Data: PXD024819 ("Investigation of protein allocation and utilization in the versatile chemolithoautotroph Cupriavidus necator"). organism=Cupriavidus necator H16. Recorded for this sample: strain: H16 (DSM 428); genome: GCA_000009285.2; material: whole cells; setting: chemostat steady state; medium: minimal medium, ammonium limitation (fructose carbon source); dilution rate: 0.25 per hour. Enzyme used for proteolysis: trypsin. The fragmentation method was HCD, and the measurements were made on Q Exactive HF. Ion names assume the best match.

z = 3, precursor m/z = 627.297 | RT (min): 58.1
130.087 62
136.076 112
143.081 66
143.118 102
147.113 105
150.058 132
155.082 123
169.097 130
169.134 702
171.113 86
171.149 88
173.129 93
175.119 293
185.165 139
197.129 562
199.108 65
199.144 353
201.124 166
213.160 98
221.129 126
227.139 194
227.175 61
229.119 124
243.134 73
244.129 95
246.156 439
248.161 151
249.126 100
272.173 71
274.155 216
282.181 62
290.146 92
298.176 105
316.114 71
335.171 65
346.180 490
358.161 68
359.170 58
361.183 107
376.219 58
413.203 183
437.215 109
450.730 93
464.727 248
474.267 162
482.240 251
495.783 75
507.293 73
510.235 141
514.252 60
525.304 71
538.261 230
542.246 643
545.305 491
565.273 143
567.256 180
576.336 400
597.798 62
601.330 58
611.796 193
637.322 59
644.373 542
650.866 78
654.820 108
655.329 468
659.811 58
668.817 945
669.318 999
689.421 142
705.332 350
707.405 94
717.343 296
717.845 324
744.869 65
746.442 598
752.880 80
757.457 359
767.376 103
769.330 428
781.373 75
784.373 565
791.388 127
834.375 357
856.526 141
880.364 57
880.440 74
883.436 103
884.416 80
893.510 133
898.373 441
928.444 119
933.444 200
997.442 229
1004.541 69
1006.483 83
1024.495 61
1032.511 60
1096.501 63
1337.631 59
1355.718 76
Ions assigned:
y1 +R 175.119
y2 +D 290.146
y3 +F 437.215
y4 +Q 565.273
y6 +GM[Oxidation] 769.330
y7 +E 898.373
y8 +V 997.442
y9 +V 1096.501
b2 +[Delta:H(2)C(2)]-SL 227.139
b3 +A 298.176
b4 +D 413.203
b5 +E 542.246
b6 +L 655.329
b7 +E 784.373
b8 +V 883.436
y6-CH4SO 705.332
y7-CH4SO 834.375
y7-H2O 880.364
y8-CH4SO 933.444
y9-CH4SO 1032.511
b6-H2O 637.322
a2 199.144
a5 514.252
int. ADE 316.114
int. DEL 358.161
Candidate: [Delta:H(2)C(2)]-SLADELEVVEGM[Oxidation]QFDR - very likely, 85%
Modified residues: an acetaldehyde adduct on the N-terminus and oxidation on M12
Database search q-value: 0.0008
Source protein: Chaperonin GroEL (groEL, Q0KDR7)
Location: 182-197
Organism: Cupriavidus necator